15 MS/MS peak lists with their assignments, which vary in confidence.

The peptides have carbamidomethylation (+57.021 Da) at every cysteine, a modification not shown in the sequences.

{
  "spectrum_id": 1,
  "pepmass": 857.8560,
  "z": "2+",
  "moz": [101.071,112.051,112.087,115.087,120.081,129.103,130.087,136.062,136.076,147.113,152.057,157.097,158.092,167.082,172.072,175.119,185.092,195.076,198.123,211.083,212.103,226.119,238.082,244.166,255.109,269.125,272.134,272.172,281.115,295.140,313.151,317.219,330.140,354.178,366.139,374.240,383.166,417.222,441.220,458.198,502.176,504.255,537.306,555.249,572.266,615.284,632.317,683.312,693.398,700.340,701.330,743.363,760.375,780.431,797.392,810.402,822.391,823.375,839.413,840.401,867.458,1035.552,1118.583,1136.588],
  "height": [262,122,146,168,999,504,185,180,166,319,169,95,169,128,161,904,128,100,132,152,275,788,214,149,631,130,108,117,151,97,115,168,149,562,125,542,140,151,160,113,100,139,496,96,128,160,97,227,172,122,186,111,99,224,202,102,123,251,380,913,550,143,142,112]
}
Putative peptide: NGT(ph)QTS(ph)VSSGVYGGLK (favoured) / NGT(ph)QT(ph)SVSSGVYGGLK (outside chance)
These differ only in where the modification sits.
Fragment matches for the leading candidate: 101.07 immonium Q | 129.10 y1-H2O | 130.09 y1-NH3 | 136.08 immonium Y | 147.11 y1 | 172.07 b2 | 255.11 b3-H3PO4 | 317.22 y3 | 374.24 y4 | 383.17 b4-H3PO4 | 537.31 y5 | 693.40 y7 | 780.43 y8 | 867.46 y9 | 1035.55 y11-H3PO4 | 1136.59 y12-H3PO4

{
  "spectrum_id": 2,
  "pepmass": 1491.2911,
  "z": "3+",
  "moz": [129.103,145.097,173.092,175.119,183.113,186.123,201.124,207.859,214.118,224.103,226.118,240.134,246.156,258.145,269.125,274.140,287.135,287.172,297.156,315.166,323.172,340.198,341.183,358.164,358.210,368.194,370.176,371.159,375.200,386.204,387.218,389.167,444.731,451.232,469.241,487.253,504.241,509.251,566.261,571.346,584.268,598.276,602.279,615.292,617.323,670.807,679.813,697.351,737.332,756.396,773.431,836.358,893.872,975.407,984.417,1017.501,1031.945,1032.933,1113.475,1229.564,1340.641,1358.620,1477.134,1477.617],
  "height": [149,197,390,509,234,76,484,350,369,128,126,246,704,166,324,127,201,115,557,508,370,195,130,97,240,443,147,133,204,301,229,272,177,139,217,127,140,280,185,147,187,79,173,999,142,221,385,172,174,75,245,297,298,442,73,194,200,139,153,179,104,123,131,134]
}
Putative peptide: unassigned

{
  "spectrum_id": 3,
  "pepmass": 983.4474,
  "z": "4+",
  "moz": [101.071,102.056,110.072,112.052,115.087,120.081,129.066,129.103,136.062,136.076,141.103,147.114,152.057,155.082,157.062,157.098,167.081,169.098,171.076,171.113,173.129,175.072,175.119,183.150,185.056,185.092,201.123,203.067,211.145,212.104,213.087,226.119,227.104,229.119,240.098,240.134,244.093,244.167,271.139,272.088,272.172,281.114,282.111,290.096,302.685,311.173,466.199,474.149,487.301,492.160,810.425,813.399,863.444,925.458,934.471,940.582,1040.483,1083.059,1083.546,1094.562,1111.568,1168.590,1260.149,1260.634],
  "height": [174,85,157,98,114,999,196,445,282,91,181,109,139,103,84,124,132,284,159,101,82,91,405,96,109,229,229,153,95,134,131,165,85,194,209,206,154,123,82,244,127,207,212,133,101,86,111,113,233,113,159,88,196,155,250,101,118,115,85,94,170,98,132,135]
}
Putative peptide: unassigned

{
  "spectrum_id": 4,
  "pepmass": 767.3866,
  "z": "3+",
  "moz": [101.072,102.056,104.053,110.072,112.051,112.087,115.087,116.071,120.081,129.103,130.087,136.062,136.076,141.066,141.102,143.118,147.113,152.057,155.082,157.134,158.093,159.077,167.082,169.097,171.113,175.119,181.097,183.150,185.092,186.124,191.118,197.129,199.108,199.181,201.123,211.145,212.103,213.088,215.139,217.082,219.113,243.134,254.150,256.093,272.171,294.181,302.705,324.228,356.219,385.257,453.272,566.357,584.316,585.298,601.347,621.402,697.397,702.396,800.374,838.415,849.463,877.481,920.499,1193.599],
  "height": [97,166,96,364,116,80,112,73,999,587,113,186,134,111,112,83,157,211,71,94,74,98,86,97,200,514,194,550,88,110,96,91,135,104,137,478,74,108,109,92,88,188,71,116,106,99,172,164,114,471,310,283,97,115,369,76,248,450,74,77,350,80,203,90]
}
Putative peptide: unidentified

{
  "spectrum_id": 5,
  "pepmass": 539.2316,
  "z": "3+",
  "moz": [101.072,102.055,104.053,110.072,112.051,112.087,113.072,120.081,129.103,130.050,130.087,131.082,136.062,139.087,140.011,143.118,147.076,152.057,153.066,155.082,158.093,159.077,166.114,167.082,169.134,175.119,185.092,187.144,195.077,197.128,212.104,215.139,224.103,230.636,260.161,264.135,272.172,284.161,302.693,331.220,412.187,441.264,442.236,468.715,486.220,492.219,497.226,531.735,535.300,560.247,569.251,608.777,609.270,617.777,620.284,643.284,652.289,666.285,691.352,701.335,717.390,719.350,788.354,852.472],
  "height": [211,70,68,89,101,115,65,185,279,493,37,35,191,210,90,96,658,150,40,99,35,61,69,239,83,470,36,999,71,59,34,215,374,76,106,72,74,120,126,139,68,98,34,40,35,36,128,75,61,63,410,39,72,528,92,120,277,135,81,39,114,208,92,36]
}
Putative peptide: TLS(ph)PGSGMSEEERR (secure)
Molecular formula: C60H103N20O28PS | Intensity explained: 45% | Residues whose order the peaks leave open: T1-L2, G5-S6, M8-E11
Fragment matches: 102.06 immonium E | 104.05 immonium M | 112.09 immonium R-NH3 | 155.08 internal-PG | 158.09 y1-NH3 | 166.11 y2 2+ | 175.12 y1 | 187.14 a2 | 197.13 b2-H2O | 215.14 b2 | 230.64 y3 2+ | 284.16 b3-H3PO4 | 331.22 y2 | 412.19 y11 3+ | 468.72 y7 2+ | 497.23 y8 2+ | 531.74 y9-H2O 2+ | 560.25 y10-H2O 2+ | 569.25 y10 2+ | 608.78 y11-H2O 2+ | 609.27 y11-NH3 2+ | 617.78 y11 2+ | 652.29 y12-H3PO4 2+ | 788.35 y6-NH3

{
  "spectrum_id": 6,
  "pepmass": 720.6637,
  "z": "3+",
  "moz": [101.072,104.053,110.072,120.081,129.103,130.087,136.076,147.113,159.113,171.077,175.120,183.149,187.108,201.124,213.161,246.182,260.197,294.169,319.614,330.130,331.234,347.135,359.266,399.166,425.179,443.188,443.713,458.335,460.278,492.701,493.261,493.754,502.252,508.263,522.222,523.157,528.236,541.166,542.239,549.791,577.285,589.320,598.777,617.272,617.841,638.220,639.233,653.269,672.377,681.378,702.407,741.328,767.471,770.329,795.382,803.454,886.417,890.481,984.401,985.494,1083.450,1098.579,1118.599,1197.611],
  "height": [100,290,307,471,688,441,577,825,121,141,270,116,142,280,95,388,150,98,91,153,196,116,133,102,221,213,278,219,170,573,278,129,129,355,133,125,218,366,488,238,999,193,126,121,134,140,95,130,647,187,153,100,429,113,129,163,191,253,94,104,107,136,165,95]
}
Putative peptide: TS(ph)ASNPMSSVDLSTIEEALK (uncertain) / T(ph)SASNPMSSVDLSTIEEALK (outside chance) / TSAS(ph)NPMSSVDLSTIEEALK (outside chance)
These differ only in where the modification sits.
Fragment matches for the leading candidate: 104.05 immonium M | 129.10 y1-H2O | 130.09 y1-NH3 | 147.11 y1 | 171.08 b2-H3PO4 | 260.20 y2 | 330.13 internal-EEA | 331.23 y3 | 443.19 b5-H3PO4 | 460.28 y4 | 523.16 b5-H2O | 541.17 b5 | 589.32 y5 | 638.22 b6 | 639.23 b6 isotope | 702.41 y6 | 803.45 y7 | 890.48 y8 | 1118.60 y10

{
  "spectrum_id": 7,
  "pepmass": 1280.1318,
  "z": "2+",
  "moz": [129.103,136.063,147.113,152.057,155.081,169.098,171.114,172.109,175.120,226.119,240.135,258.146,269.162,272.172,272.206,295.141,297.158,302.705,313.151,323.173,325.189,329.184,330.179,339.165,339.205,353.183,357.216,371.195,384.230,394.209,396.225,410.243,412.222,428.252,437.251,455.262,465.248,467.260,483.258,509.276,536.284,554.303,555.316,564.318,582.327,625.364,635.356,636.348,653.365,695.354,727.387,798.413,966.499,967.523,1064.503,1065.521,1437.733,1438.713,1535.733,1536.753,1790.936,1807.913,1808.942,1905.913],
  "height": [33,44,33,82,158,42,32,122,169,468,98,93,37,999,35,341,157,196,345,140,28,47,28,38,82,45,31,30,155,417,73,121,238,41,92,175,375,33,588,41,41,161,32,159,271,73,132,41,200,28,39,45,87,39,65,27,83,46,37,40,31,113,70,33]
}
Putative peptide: no peptide assigned

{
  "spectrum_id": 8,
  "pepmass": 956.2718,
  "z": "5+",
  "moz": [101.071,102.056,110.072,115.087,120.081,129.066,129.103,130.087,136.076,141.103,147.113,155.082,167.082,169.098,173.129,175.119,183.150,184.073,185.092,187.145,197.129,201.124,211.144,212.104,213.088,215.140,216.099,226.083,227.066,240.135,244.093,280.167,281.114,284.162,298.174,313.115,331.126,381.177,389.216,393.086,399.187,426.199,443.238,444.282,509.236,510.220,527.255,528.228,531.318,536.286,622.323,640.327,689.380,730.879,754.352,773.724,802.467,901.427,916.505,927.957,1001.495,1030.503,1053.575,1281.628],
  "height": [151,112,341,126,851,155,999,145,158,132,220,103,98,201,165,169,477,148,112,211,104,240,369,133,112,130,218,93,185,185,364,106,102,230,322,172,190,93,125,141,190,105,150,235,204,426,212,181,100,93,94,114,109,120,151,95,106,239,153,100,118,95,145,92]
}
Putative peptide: unidentified

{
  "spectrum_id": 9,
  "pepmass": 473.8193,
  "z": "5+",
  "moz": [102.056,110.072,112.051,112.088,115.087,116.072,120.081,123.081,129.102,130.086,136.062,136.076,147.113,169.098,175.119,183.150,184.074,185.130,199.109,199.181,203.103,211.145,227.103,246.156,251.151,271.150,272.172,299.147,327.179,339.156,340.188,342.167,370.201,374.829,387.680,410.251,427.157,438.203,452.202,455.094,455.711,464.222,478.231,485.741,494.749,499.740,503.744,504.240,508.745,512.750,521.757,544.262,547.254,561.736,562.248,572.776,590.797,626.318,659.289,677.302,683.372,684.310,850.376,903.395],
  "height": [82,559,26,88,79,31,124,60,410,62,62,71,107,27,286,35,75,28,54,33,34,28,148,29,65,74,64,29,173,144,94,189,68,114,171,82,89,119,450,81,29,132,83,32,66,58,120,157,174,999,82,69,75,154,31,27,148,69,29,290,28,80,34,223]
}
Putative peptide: HLHSSDPELAGVPSRHS(ph)SSER (favoured) / HLHSSDPELAGVPS(ph)RHSSSER (outside chance) / HLHSSDPELAGVPSRHSS(ph)SER (outside chance) / HLHSSDPELAGVPSRHSSS(ph)ER (outside chance)
These differ only in where the modification sits.
Fragment matches for the leading candidate: 102.06 immonium E | 110.07 immonium H | 112.09 immonium R-NH3 | 175.12 y1 | 185.13 internal-LA | 199.11 internal-PE-CO | 227.10 internal-PE | 251.15 b2 | 339.16 b6 2+ | 340.19 internal-PEL | 370.20 b3-H2O | 374.83 y9 3+ | 387.68 b7 2+ | 427.16 internal-HSSD | 452.20 b8 2+ | 464.22 y8-H3PO4 2+ | 478.23 y4 | 499.74 b9-H2O 2+ | 508.75 b9 2+ | 512.75 y9-H3PO4 2+ | 544.26 b10 2+ | 547.25 y5-H3PO4 | 561.74 y9 2+ | 572.78 b11 2+ | 590.80 y11-H3PO4 2+ | 626.32 y12-H3PO4 2+ | 659.29 b6-H2O | 677.30 b6 | 684.31 y6-H3PO4 | 903.40 b8

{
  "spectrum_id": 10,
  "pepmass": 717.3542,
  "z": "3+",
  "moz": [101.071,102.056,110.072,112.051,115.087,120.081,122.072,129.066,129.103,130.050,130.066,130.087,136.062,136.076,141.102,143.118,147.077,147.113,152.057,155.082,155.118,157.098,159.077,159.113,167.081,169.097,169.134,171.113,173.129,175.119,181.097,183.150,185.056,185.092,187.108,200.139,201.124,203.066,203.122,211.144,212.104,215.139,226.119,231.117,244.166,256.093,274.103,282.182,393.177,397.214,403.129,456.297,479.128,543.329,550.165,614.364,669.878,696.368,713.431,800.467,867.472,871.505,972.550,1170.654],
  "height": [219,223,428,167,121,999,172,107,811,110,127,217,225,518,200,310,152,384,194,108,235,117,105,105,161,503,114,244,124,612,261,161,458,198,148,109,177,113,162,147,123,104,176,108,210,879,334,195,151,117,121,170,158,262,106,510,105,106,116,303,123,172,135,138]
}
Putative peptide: DSAFPALPT(ph)PTTASVASPLAR (probable)
Molecular formula: C92H149N24O33P | Intensity explained: 36% | Residues whose order the peaks leave open: D1-S2, F4-T9, P10-T11, P18-A20
Fragment matches: 120.08 immonium F | 175.12 y1 | 185.06 b2-H2O | 203.07 b2 | 256.09 b3-H2O | 274.10 b3 | 282.18 internal-PAL | 456.30 y4 | 543.33 y5 | 614.36 y6 | 713.43 y7 | 800.47 y8 | 871.51 y9 | 972.55 y10 | 1170.65 y12

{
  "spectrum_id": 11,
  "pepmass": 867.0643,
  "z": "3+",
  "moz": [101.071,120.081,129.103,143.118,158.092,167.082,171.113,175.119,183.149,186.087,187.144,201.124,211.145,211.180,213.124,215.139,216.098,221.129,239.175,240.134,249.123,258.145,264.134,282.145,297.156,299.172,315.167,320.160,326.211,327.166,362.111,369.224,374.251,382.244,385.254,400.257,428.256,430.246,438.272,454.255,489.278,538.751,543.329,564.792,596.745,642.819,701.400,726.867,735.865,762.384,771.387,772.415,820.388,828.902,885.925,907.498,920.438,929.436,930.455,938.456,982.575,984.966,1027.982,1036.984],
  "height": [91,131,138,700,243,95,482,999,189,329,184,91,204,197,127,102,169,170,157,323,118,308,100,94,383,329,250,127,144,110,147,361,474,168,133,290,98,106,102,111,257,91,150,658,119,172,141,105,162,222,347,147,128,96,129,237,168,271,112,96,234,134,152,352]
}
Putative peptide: no peptide assigned

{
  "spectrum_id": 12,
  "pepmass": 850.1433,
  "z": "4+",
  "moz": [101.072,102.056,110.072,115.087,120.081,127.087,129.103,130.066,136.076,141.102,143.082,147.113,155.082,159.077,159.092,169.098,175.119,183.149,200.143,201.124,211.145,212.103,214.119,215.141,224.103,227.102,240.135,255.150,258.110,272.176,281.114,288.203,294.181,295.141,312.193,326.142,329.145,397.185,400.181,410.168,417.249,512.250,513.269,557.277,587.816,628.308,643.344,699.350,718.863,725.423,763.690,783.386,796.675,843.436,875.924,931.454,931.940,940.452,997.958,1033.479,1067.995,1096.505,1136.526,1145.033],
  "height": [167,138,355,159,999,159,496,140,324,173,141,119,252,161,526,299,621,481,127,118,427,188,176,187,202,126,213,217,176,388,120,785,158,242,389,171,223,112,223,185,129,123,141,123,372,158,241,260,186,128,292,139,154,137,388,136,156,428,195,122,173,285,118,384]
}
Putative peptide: no peptide assigned

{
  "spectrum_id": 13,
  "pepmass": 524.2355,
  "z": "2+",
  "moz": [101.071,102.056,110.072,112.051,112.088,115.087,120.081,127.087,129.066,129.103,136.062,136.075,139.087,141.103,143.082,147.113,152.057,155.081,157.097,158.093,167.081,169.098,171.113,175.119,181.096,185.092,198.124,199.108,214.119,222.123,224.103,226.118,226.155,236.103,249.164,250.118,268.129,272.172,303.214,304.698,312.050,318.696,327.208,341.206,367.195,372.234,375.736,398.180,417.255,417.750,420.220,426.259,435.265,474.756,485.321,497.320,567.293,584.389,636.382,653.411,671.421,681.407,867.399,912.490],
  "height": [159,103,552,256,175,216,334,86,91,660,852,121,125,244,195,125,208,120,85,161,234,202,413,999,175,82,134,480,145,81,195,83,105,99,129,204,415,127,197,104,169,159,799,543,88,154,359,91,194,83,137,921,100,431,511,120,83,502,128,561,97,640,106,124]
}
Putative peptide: T(ph)PSVLS(ph)KR (favoured) / TPS(ph)VLS(ph)KR (outside chance)
These differ only in where the modification sits.
Fragment matches for the leading candidate: 112.09 immonium R-NH3 | 158.09 y1-NH3 | 175.12 y1 | 181.10 b2-H3PO4 | 268.13 b3-H3PO4 | 303.21 y2 | 367.20 b4-H3PO4 | 372.23 y3-H3PO4 | 485.32 y4-H3PO4 | 584.39 y5-H3PO4 | 671.42 y6-H3PO4

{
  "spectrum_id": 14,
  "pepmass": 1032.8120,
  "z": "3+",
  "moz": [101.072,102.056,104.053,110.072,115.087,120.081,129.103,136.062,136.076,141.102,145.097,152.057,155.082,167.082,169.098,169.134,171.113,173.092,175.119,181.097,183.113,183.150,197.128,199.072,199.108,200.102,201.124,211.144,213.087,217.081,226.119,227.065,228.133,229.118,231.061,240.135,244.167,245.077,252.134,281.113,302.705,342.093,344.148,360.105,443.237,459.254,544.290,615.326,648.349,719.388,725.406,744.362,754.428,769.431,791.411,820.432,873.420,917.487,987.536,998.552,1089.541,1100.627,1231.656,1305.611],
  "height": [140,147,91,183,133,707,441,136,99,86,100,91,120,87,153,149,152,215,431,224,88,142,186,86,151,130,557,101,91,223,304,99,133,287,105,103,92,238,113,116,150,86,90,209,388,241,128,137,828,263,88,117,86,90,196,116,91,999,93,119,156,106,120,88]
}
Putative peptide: unidentified

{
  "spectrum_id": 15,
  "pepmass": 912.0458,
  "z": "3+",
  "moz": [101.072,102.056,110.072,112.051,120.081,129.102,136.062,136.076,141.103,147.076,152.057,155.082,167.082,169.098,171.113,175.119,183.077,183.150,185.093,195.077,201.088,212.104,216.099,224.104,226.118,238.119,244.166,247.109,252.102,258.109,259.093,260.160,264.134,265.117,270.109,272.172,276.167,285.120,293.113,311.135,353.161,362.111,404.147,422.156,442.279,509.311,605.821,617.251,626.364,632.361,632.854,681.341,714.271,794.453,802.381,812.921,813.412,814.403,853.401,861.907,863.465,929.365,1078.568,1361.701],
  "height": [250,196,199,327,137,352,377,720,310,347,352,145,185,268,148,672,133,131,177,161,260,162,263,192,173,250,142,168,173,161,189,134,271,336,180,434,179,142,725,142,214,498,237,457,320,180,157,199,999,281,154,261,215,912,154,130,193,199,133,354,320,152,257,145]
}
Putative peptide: unknown

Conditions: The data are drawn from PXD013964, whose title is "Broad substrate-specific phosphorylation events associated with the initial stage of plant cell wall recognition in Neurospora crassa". This one is from Neurospora crassa. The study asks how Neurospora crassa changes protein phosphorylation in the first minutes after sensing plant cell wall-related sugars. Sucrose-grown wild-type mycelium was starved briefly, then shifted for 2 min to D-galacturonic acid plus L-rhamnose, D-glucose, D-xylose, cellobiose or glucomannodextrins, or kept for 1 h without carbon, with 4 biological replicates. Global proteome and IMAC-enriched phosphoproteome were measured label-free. Instrument: Q Exactive.